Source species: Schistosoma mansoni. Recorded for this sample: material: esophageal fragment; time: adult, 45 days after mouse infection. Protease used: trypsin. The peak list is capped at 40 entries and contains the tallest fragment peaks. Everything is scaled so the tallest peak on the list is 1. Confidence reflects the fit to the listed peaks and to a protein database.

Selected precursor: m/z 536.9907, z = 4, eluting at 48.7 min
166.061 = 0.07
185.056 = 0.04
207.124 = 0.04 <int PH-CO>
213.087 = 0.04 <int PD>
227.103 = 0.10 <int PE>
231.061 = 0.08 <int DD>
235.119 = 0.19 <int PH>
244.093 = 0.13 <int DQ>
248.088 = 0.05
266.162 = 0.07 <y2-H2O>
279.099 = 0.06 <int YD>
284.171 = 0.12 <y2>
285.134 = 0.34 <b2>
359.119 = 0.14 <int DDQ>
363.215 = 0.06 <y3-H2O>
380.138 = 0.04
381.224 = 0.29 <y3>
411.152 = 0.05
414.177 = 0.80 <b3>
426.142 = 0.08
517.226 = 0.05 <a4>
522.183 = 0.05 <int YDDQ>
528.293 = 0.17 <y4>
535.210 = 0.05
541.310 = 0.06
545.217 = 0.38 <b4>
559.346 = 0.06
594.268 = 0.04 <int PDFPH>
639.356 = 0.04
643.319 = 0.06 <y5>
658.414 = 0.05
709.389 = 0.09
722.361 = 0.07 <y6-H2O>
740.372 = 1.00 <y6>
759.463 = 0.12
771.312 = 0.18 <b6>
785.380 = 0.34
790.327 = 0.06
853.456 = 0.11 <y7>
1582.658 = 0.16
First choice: FHEMPEYDDQLPDFPHK [99%]
Modifications: none
Calculated monoisotopic mass: 2143.9309 Da
Error: +1.3 ppm
Explained intensity: 77%
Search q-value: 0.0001
From protein: MEG-4 (10.3) family (C4QKE8)
Protein positions: 45-61
Species: Schistosoma mansoni
Measured neutral mass: 2143.934 Da